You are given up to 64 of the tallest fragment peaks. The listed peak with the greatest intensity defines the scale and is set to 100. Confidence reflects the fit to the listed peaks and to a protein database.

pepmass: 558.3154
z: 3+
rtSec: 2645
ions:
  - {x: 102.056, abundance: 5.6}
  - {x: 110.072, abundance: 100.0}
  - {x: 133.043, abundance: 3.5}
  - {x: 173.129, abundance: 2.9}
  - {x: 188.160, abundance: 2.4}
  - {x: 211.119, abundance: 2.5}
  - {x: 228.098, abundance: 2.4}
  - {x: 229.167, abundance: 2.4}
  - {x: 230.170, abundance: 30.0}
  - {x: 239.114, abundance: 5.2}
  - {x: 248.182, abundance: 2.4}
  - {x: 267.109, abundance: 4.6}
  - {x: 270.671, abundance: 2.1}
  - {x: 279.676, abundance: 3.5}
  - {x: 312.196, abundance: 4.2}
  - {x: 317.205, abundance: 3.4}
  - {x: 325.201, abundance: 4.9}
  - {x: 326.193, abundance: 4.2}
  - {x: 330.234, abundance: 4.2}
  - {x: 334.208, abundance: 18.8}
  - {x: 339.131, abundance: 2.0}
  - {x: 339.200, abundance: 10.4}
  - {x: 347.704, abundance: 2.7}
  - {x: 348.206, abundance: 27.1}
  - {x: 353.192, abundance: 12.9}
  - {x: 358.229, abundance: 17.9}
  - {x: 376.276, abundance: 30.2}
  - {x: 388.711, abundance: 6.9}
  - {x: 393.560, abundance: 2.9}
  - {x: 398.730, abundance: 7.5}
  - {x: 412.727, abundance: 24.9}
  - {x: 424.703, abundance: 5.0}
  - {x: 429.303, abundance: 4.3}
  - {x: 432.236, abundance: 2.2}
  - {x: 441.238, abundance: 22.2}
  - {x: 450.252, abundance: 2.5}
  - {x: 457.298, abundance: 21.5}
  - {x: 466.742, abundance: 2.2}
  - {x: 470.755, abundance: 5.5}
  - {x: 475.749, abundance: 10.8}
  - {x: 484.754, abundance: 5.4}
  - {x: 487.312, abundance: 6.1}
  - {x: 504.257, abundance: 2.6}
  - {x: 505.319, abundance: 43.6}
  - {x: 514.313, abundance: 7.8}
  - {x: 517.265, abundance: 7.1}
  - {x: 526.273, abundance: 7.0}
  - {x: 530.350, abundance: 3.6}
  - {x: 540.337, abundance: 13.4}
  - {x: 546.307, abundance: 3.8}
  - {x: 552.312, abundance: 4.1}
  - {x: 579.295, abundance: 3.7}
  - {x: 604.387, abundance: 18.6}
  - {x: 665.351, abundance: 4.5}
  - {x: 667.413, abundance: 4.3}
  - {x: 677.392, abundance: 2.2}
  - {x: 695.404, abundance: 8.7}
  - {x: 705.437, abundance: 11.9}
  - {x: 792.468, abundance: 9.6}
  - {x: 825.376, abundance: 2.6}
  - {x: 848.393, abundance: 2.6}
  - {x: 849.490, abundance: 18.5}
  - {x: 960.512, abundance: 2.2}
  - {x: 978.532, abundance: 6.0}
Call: (+229.16)-QVTHEGSTVEK(+229.16), 99%
Theoretical neutral mass: 1671.9197 Da
Precursor error: +2.8 ppm
Intensity explained: 77%
Bond coverage: 9 of 10
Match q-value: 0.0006
Peptide ends: one end was not made by the enzyme
Order taken from the database: T3-H4
Peaks accounted for:
102.056,imm. E
110.072,imm. H
211.119,internal-TH-CO
230.170,tag ion
239.114,internal-TH
267.109,internal-HE
330.234,a1+
339.200,b4-H2O++
348.206,b4++
358.229,b1+
376.276,y1+
412.727,b5++
429.303,a2+
432.236,b6-H2O++
441.238,b6++
457.298,b2+
475.749,b7-H2O++
484.754,b7++
487.312,y2-H2O+
505.319,y2+
526.273,b8-H2O++
530.350,a3+
540.337,b3-H2O+
552.312,prec-H2O+++
604.387,y3+
667.413,a4+
677.392,b4-H2O+
695.404,b4+
705.437,y4+
792.468,y5+
849.490,y6+
960.512,y7-H2O+
978.532,y7+

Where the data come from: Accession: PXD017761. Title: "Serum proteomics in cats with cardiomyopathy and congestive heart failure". Sample: Felis catus. Conditions of this sample: material: serum. Peptides were generated by digestion with trypsin. Instrument: Q Exactive.